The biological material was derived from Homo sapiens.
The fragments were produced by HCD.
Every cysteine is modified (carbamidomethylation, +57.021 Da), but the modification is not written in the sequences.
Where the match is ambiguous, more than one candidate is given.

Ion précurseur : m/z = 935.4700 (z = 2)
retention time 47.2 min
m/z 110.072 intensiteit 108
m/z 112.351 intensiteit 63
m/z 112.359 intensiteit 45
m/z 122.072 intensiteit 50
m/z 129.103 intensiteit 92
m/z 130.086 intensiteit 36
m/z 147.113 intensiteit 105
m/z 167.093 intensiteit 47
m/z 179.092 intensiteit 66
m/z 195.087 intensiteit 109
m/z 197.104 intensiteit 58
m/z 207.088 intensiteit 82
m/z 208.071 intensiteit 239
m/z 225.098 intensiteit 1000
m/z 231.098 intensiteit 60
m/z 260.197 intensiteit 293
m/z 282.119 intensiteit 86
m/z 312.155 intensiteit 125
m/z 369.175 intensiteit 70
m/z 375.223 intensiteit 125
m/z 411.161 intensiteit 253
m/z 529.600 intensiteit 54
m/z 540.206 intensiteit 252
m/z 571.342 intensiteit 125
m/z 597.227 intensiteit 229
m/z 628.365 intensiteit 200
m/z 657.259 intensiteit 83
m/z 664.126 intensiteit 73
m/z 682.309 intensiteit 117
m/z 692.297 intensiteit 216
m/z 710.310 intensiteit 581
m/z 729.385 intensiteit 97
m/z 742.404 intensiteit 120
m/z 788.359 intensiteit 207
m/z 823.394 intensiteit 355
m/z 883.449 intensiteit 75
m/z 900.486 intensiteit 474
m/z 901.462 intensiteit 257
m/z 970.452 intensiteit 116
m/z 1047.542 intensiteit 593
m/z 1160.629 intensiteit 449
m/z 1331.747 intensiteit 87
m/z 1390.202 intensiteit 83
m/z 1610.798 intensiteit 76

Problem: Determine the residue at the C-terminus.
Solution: Residue: lysine (K).

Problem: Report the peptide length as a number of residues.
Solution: A total of 18 residues.

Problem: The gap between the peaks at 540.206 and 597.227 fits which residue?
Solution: Taking the difference yields 57.021, in agreement with glycine (G), residue mass 57.021.

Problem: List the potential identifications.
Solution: SHGEEGIIFGTNGPVDLK (prob. 99%)

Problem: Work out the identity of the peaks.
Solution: 110.072 -> imm(H) | 129.103 -> y1-18 | 130.086 -> y1-17 | 147.113 -> y1 | 167.093 -> internal HG-28 | 195.087 -> internal HG | 197.104 -> a2 | 207.088 -> b2-18 | 225.098 -> b2 | 260.197 -> y2 | 282.119 -> b3 | 312.155 -> internal PVD | 369.175 -> internal GPVD | 375.223 -> y3 | 411.161 -> b4 | 540.206 -> b5 | 571.342 -> y5 | 597.227 -> b6 | 628.365 -> y6 | 692.297 -> b7-18 | 710.310 -> b7 | 742.404 -> y7 | 823.394 -> b8 | 883.449 -> y9-17 | 900.486 -> y9 | 970.452 -> b9 | 1047.542 -> y10 | 1160.629 -> y11

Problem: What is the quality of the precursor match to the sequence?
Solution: Compared with the calculated m/z (935.4707), the error amounts to -0.7 ppm.

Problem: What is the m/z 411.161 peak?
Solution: The m/z 411.161 peak is b4, meaning the first 4 residues (SHGE), charge 1+.

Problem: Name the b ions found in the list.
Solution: b2, b3, b4, b5, b6, b7, b8 and b9.

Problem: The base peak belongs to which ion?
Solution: For m/z 225.098, the assignment is b2: the first 2 residues (SH), charge 1+.